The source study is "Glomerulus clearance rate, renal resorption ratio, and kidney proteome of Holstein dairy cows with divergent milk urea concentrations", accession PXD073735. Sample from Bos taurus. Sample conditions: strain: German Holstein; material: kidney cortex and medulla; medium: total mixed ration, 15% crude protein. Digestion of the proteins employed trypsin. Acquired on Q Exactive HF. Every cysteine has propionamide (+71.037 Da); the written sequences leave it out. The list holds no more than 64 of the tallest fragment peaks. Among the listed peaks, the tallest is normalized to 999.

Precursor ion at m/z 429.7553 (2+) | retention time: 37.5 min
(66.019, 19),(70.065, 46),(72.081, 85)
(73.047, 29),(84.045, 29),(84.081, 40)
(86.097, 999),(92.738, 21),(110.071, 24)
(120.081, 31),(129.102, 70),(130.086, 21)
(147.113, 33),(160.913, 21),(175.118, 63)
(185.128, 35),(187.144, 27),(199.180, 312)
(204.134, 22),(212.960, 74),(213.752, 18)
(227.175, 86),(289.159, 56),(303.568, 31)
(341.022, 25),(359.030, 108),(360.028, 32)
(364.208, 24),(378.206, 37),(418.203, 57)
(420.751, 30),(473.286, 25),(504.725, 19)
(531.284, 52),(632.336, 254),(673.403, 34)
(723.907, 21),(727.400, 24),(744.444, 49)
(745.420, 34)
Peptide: ILTLENR (prob. 99%)
Mods: none; Precursor mass error: -1.2 ppm; Protein: Thymidine kinase 2, mitochondrial (TK2, A0AAA9S0E6); Protein positions: 365-371; Species: Bos taurus; Measured neutral mass: 857.496 Da
Marked peaks:
(66.019, 19) [?],(70.065, 46) [?],(72.081, 85) [?]
(73.047, 29) [?],(84.045, 29) [E-H2O immonium],(84.081, 40) [?]
(86.097, 999) [L/I immonium],(92.738, 21) [?],(110.071, 24) [?]
(120.081, 31) [?],(129.102, 70) [?],(130.086, 21) [?]
(147.113, 33) [?],(160.913, 21) [?],(175.118, 63) [y1]
(185.128, 35) [?],(187.144, 27) [?],(199.180, 312) [a2]
(204.134, 22) [?],(212.960, 74) [?],(213.752, 18) [?]
(227.175, 86) [b2],(289.159, 56) [y2],(303.568, 31) [?]
(341.022, 25) [?],(359.030, 108) [?],(360.028, 32) [?]
(364.208, 24) [y6-H2O(2+)],(378.206, 37) [?],(418.203, 57) [y3]
(420.751, 30) [prec-H2O(2+)],(473.286, 25) [?],(504.725, 19) [?]
(531.284, 52) [y4],(632.336, 254) [y5],(673.403, 34) [?]
(723.907, 21) [?],(727.400, 24) [y6-H2O],(744.444, 49) [?]
(745.420, 34) [y6]